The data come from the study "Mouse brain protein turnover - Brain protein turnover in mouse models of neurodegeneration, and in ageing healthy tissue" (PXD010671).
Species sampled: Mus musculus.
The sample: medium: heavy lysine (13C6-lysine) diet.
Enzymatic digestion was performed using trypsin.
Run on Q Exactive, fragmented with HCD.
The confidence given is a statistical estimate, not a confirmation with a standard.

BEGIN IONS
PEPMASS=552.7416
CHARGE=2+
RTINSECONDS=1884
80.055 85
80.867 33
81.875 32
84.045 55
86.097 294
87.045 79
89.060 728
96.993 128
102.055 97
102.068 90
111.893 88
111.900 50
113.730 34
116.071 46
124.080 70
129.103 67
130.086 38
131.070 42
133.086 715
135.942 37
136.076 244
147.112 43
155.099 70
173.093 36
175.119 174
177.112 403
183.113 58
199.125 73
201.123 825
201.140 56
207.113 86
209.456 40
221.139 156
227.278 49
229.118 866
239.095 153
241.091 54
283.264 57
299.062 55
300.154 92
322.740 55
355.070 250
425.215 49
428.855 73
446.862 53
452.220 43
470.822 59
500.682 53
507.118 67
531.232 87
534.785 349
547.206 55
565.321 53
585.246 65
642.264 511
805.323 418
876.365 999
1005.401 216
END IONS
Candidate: VEAYGC(cam)SYR (confident, 99%)
Mass error: -1.8 ppm | Intensity explained: 47% | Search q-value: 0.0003 | Source protein: Contactin-associated protein like 5-1 (Cntnap5a, Q0V8T9) | Location: 169-177 | Neutral mass: 1103.469 Da | Order not fixed by the main ion series: S7-Y8
Ion assignments: E-18 immonium (84.045), E immonium (102.055), Y immonium (136.076), y1 (175.119), a2 (201.123), b2 (229.118), b3 (300.154), y3 (425.215), y4 (585.246), y5 (642.264), y6 (805.323), y7 (876.365), y8 (1005.401)